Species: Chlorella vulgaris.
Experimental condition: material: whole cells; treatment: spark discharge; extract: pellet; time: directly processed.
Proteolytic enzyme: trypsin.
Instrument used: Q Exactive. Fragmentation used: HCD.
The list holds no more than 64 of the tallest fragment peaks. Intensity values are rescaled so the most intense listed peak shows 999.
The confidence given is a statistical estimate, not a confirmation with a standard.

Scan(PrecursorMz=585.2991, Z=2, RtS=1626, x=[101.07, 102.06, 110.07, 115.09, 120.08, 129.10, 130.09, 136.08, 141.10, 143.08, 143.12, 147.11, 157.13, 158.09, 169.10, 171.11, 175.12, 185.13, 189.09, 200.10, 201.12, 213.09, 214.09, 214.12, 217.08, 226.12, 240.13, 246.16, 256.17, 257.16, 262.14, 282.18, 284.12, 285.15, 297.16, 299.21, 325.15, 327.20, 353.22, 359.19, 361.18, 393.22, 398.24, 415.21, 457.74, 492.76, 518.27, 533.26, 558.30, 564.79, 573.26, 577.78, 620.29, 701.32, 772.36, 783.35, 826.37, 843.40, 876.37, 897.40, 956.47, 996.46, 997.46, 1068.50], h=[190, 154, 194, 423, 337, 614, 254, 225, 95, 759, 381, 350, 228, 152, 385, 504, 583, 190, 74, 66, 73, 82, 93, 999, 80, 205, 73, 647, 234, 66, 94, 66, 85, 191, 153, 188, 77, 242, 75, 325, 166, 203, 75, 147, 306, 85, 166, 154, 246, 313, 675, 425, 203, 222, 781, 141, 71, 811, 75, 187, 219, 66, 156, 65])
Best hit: AAALAAQPDDAR
Assignment confidence: 0.99
Other contenders: none found
Modifications: none | Calculated monoisotopic mass: 1168.5836 Da | Error: -0.0 ppm | Intensity explained: 50% | Backbone bonds with an ion: 9 of 11 | Source protein: AIG1-type G domain-containing protein (D9Q98_000336, A0A9D4Z230) | Organism: Chlorella vulgaris | Observed mass: 1168.584 Da | Order not fixed by the main ion series: P8-D9
Assignments: 101.07 Q immonium, 115.09 a2, 143.08 b2, 157.13 internal-AL-CO, 158.09 y1-NH3, 175.12 y1, 185.13 internal-AL, 200.10 internal-AQ, 213.09 internal-PD, 214.12 b3, 226.12 internal-QP, 246.16 y2, 256.17 internal-AAL, 297.16 internal-AQP, 299.21 a4, 327.20 b4, 361.18 y3, 398.24 b5, 573.26 y5, 701.32 y6, 772.36 y7, 826.37 y8-NH3, 843.40 y8
Apparently also in the isolation window: VAVNYSSSPDK/2 at m/z 583.79, with 147.11 y1, 171.11 b2, 262.14 y2, 359.19 y3, 533.26 y5, 620.29 y6, 783.35 y7, 897.40 y8, 996.46 y9